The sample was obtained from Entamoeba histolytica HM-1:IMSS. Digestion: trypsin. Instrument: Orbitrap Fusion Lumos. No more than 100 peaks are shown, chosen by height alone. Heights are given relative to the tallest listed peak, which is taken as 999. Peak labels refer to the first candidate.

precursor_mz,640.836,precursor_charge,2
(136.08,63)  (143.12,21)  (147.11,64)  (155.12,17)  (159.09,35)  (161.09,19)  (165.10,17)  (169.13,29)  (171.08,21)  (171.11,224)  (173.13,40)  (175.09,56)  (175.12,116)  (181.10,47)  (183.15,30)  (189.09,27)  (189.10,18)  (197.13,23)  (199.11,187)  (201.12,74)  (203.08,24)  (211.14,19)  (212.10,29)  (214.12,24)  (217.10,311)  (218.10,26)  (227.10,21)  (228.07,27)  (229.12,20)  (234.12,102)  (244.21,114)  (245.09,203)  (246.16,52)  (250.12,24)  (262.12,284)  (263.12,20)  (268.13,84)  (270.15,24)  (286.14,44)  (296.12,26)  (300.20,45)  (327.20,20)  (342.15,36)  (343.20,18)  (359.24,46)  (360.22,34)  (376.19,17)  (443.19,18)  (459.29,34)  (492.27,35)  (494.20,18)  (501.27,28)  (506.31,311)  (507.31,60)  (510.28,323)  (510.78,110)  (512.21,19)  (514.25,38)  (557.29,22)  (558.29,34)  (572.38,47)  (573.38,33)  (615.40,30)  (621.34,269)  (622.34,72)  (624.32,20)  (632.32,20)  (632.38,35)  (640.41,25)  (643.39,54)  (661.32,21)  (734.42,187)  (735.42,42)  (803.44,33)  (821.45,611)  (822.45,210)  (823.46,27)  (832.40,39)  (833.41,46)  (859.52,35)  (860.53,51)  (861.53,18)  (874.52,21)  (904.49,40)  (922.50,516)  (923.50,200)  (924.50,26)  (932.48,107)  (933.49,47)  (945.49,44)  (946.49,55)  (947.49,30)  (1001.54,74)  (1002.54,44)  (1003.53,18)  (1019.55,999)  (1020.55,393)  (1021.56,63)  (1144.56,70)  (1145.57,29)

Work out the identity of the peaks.
175.12 -> y1, 246.16 -> y2, 359.24 -> y3, 506.31 -> y4, 621.34 -> y5, 734.42 -> y6, 821.45 -> y7, 922.50 -> y8, 1019.55 -> y9, 510.28 -> y9^2, 262.12 -> b2, 803.44 -> y7-H2O, 904.49 -> y8-H2O, 1001.54 -> y9-H2O, 501.27 -> y9-H2O^2, 558.29 -> y10-H2O^2, 245.09 -> b2-NH3, 342.15 -> b3-NH3, 443.19 -> b4-NH3, 234.12 -> a2, 632.32 -> parent-NH3^2, 171.11 -> PT-CO internal, 173.13 -> SL-CO internal, 181.10 -> PT-H2O internal, 199.11 -> PT internal, 201.12 -> SL internal, 212.10 -> NP internal, 229.12 -> LD internal, 268.13 -> PTS-H2O internal, 286.14 -> PTS internal, 376.19 -> LDF internal, 514.25 -> PTSLD internal, 661.32 -> PTSLDF internal, 263.12 -> b2+i, 507.31 -> y4+i, 510.78 -> y9^2+i, 622.34 -> y5+i, 735.42 -> y6+i, 822.45 -> y7+i, 823.46 -> y7+2i, 923.50 -> y8+i, 924.50 -> y8+2i, 1002.54 -> y9-H2O+i, 1020.55 -> y9+i, 1021.56 -> y9+2i

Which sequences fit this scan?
{"FNPTSLDFLAR": 0.99}
Probably mixed in: TSSLKEDALISSIIVNVK (3+), giving 147.11 -> y1, 189.09 -> b2, 360.22 -> y3, 459.29 -> y4, 572.38 -> y5, 832.40 -> b8, 859.52 -> y8, 945.49 -> b9